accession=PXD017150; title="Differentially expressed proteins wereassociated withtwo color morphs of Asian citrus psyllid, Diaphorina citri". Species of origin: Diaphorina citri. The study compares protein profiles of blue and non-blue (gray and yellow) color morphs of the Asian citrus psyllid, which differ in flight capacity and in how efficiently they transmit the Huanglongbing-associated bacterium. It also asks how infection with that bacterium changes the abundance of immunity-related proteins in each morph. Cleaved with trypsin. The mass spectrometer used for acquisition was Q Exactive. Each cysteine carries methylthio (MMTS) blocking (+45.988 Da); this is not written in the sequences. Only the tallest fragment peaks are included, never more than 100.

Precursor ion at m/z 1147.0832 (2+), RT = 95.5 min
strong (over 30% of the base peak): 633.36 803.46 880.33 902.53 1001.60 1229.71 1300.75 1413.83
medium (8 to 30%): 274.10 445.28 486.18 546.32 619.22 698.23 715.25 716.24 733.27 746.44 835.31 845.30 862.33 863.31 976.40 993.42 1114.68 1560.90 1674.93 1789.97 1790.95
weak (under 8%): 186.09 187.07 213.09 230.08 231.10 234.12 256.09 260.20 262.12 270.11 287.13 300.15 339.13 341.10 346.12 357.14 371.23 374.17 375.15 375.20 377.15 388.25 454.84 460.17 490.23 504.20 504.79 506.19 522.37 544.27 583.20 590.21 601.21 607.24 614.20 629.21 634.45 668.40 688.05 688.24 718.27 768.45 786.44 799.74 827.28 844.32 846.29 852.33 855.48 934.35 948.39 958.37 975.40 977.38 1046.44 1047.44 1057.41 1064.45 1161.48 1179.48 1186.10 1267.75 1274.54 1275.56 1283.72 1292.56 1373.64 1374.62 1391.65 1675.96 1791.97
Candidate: SGETEDNFIADLVVGLSTGQIK
Chance of being right: 99%
Not ruled out: none in contention
Formula: C99H161N25O37
Monoisotopic mass: 2292.1485 Da
From protein: Enolase (LOC103518187, A0A3Q0JGQ6)
What each peak is: 186.09 = int(GQ); 187.07 = int(GE); 213.09 = int(ET-H2O); 230.08 = int(DN); 231.10 = int(ET); 234.12 = int(NF-CO); 256.09 = b3-H2O; 260.20 = y2; 262.12 = int(NF); 274.10 = b3; 287.13 = int(TGQ); 300.15 = int(IAD); 346.12 = int(TED); 357.14 = b4-H2O; 371.23 = y3-NH3; 374.17 = int(STGQ); 375.15 = b4; 375.20 = int(NFI); 377.15 = int(DNF); 388.25 = y3; 445.28 = y4; 460.17 = int(TEDN); 486.18 = b5-H2O; 490.23 = int(DNFI); 504.20 = b5; 506.19 = int(EDNF); 546.32 = y5; 601.21 = b6-H2O; 619.22 = b6; 633.36 = y6; 715.25 = b7-H2O; 716.24 = b7-NH3; 733.27 = b7; 746.44 = y7; 786.44 = y8-NH3; 803.46 = y8; 862.33 = b8-H2O; 863.31 = b8-NH3; 880.33 = b8; 902.53 = y9; 975.40 = b9-H2O; 976.40 = b9-NH3; 993.42 = b9; 1001.60 = y10; 1046.44 = b10-H2O; 1047.44 = b10-H2O M+1; 1064.45 = b10; 1114.68 = y11; 1161.48 = b11-H2O; 1179.48 = b11; 1229.71 = y12; 1274.54 = b12-H2O; 1275.56 = b12-H2O M+1; 1283.72 = y13-NH3; 1292.56 = b12; 1300.75 = y13; 1373.64 = b13-H2O; 1374.62 = b13-NH3; 1391.65 = b13; 1413.83 = y14; 1560.90 = y15; 1674.93 = y16; 1789.97 = y17